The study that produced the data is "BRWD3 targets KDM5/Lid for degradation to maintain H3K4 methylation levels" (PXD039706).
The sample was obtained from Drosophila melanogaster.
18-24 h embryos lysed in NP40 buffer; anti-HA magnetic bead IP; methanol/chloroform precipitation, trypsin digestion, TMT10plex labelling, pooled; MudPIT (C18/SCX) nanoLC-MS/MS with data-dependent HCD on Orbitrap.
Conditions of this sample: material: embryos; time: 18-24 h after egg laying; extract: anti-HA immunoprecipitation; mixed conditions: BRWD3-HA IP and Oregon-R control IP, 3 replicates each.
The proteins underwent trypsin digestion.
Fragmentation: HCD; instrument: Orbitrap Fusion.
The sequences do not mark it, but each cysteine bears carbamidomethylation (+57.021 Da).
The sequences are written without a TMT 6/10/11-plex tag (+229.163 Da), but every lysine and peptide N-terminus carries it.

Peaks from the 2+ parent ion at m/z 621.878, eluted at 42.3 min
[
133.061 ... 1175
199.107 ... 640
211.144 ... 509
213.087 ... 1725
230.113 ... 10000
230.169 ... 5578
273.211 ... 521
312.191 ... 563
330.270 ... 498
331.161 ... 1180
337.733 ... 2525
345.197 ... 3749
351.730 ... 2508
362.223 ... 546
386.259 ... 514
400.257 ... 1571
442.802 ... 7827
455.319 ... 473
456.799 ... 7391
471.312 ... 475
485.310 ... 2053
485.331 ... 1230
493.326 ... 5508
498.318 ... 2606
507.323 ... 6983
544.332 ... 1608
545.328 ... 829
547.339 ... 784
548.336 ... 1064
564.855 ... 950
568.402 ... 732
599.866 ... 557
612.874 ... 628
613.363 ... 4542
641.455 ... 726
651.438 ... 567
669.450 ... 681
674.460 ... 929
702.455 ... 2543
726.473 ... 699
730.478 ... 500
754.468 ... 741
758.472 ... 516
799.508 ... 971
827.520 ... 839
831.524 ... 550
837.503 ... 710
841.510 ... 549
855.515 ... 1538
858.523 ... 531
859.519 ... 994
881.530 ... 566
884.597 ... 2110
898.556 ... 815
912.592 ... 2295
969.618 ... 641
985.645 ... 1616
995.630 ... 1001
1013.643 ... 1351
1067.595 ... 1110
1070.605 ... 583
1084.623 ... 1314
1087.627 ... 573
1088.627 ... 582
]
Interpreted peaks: 133.061: y1, 230.113: y2, 331.161: y3, 898.556: y6, 345.197: b1, 702.455: b2, 799.508: b3, 912.592: b4, 456.799: b4^2, 1013.643: b5, 507.323: b5^2, 213.087: y2-17, 881.530: y6-17, 995.630: b5-18, 498.318: b5-18^2, 547.339: b6-17^2, 674.460: a2, 884.597: a4, 985.645: a5, 612.874: parent-18^2, 613.363: parent-17^2, 199.107: int. TP, 211.144: int. PL, 312.191: int. PLT, 455.319: int. KP, 568.402: int. KPL, 669.450: int. KPLT, 230.169: whole tag
Top candidate: DKPLTPN
Assignment confidence: 99%
Chemical formula: C50[13C]8H97N11[15N]2O16; Calculated mass: 1241.7385 Da; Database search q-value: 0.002; Neutral mass: 1241.741 Da; Termini: one end was not made by the enzyme; Residues the ladder does not order: none